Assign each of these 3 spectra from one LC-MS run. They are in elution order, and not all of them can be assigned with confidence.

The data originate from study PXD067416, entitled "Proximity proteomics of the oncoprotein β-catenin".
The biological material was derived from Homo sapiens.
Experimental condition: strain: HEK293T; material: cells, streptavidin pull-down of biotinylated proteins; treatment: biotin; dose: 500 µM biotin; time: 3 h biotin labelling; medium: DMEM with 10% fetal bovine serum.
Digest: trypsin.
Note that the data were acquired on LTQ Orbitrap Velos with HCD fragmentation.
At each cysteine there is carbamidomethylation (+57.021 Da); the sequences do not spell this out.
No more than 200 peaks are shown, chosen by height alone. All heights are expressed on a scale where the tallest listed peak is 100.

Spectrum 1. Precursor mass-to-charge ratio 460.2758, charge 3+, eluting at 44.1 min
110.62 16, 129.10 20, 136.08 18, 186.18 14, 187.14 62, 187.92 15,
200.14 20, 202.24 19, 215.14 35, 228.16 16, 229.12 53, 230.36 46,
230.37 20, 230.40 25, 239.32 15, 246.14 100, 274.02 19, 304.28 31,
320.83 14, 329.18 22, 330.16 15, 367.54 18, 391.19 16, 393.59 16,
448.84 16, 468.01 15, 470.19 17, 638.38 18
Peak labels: no assignments
Putative peptide: unidentified

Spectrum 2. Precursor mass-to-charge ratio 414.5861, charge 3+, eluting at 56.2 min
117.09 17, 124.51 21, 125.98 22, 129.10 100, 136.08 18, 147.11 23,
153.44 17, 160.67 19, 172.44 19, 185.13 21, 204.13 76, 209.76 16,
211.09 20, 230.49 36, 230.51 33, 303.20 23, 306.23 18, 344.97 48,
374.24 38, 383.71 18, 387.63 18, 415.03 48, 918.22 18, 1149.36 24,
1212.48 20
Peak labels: no assignments
Putative peptide: unknown

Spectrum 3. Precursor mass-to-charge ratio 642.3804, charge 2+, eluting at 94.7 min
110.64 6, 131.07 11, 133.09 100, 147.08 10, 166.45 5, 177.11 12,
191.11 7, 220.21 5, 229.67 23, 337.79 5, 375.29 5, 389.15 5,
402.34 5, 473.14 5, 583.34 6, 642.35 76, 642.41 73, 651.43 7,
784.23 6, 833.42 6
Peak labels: no assignments
Putative peptide: none found